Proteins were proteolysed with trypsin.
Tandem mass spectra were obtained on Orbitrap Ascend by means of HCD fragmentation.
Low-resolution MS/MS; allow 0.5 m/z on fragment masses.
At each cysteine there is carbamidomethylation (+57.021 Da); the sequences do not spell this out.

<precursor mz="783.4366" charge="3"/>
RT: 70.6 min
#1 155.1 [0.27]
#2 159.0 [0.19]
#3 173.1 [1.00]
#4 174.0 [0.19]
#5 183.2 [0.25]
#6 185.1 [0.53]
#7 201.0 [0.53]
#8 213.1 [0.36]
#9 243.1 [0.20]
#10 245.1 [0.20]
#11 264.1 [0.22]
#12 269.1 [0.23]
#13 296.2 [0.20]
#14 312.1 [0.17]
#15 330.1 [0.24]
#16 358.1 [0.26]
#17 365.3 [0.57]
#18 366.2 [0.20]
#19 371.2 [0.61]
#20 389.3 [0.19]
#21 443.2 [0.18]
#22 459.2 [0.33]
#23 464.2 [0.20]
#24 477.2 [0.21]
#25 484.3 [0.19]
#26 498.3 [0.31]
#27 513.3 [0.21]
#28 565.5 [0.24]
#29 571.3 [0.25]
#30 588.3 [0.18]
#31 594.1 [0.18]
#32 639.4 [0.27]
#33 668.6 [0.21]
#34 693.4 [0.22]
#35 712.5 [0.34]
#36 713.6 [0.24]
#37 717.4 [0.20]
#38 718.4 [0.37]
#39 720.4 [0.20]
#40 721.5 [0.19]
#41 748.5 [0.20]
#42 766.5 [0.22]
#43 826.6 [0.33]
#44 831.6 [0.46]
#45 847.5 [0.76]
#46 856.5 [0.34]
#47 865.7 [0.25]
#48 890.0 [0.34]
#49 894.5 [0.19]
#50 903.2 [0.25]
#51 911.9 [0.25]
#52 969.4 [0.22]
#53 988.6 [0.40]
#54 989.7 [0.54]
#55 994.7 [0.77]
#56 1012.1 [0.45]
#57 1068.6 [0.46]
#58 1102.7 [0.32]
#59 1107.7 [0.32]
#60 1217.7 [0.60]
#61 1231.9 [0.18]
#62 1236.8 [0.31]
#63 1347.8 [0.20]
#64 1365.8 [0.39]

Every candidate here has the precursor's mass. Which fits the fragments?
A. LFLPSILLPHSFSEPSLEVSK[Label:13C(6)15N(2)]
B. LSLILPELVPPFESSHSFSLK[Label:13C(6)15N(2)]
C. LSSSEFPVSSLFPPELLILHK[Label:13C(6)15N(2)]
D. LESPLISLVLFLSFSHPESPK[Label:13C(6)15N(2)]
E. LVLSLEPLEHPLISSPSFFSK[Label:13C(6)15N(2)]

(E)
b and y ions with a match: 5 for A, 4 for B, 4 for C, 5 for D and 14 for E.

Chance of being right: 0.99
Peak annotations:
y1 155.1
a2 185.1
b2 213.1
y5²⁺ 312.1
y3 389.3
y15³⁺ 565.5
y6 720.4
y15²⁺ 847.5
b8 865.7
y8 894.5
y16²⁺ 911.9
b9 994.7
y18²⁺ 1012.1
y19²⁺ 1068.6
y11 1217.7